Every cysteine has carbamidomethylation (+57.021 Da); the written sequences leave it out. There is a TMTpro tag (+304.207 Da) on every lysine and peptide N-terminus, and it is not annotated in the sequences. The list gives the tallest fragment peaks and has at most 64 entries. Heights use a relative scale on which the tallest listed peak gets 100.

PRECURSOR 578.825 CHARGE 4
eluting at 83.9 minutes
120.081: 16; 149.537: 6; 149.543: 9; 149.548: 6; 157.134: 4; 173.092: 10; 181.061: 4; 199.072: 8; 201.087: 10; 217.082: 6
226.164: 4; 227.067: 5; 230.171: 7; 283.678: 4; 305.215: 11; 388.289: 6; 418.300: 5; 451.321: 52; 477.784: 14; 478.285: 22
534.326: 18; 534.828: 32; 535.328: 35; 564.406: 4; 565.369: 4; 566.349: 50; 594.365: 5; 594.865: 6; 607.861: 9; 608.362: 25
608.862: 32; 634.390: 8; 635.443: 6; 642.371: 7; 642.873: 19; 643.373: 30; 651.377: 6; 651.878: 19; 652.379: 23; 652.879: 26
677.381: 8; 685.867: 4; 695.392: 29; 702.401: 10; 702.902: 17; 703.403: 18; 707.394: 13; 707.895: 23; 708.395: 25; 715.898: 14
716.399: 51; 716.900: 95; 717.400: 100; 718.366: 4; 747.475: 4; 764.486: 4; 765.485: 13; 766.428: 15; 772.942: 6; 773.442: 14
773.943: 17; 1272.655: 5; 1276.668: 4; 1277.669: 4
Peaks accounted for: 451.321 y1 +K, 226.164 y1++, 564.406 y2 +I, 635.443 y3 +A, 764.486 y4 +E, 418.300 b1 +I, 565.369 b2 +F, 765.485 b4 +SI, 634.390 b3-H2O, 747.475 b4-H2O, 120.081 F immonium, 305.215 intact tag
Match: IFSIIAEGEM(ox)HEAIK [90%]
Explained intensity: 12% | Backbone bonds with an ion: 7 of 14 | Observed mass: 2311.271 Da

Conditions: This one is from Homo sapiens. Recorded for this sample: strain: HCT116; material: cell lysate; extract: soluble fraction after 48-58 °C heat gradient; multiplexed treatments: water control, O-acetyl-ADP-ribose, ADP-ribose, nicotinamide, NAD, AMP (1 mM each). The protease here was trypsin. Spectra were recorded on Orbitrap Fusion Lumos using HCD fragmentation.